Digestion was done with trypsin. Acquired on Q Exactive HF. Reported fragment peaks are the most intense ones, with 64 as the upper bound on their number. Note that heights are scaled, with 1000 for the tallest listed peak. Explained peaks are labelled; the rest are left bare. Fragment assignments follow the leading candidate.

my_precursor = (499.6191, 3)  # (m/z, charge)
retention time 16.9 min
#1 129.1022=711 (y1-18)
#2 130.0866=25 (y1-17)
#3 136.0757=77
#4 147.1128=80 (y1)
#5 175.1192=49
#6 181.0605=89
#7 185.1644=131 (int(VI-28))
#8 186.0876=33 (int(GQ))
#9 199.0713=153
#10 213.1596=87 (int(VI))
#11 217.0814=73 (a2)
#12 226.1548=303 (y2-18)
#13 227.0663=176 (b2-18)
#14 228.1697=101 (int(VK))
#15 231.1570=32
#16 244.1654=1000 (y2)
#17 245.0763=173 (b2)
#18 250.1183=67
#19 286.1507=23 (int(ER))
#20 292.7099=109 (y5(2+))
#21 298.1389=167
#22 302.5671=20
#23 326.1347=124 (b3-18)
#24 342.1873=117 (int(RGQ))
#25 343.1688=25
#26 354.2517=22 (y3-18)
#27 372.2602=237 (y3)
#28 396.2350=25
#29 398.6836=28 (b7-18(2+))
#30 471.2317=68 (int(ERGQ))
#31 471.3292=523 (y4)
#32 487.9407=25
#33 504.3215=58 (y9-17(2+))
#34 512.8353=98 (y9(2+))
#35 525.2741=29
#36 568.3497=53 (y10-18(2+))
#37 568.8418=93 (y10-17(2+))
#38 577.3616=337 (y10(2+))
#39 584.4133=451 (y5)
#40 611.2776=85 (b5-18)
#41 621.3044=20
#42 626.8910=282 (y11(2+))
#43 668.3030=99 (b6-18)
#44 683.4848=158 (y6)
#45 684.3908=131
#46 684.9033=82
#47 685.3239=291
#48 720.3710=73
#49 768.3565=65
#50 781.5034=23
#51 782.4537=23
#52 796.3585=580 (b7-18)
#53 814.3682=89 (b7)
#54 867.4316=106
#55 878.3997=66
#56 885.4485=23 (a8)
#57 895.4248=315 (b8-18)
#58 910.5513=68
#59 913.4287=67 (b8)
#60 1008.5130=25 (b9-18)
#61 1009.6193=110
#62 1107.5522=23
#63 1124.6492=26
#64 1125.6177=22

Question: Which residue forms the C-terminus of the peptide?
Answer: K, that is, lysine.

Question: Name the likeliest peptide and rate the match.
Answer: EDVERGQVIVKPK
Posterior probability: 0.99
Other contenders: none close